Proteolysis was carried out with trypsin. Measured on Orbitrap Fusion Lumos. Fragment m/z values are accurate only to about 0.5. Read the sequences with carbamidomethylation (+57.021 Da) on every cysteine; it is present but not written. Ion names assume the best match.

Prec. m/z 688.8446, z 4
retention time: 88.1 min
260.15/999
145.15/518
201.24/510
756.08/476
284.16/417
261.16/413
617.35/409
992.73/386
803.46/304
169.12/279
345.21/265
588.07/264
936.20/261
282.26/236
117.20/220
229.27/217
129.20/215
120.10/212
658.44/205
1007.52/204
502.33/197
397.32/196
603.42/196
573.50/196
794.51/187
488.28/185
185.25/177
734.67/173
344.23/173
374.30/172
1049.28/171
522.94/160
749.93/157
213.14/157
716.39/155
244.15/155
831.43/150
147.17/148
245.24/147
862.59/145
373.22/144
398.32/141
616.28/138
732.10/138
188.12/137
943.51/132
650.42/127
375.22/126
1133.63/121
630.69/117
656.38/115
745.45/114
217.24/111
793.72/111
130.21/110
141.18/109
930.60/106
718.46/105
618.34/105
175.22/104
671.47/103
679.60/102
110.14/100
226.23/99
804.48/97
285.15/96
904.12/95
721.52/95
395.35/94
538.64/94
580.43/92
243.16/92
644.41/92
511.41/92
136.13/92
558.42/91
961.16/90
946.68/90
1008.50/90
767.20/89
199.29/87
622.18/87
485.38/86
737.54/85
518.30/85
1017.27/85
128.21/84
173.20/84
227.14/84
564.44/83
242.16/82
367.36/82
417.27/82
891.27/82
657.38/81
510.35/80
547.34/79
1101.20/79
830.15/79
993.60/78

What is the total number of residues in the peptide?
It has 25 residues.

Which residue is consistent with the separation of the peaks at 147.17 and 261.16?
It works out to 113.99, which fits asparagine (N) (residue mass 114.04).

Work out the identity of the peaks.
147.17 y1+, 261.16 y2+, 374.30 y3+, 502.33 y4+, 617.35 y5+, 716.39 y6+, 803.46 y7+, 1007.52 y9+, 737.54 y13++, 862.59 y15++, 936.20 y16++, 992.73 y17++, 1049.28 y18++, 756.08 y20+++, 145.15 b2+, 260.15 b3+, 373.22 b4+, 488.28 b5+, 656.38 b7+, 243.16 y2-H2O+, 244.15 y2-NH3+, 345.21 a4+, 110.14 H immonium, 120.10 F immonium, 618.34 y5+ isotope, 804.48 y7+ isotope, 1008.50 y9+ isotope

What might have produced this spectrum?
SGDIDPAIIFHLHDTLGM(ox)SVDQINK
Conf.: firm, 99%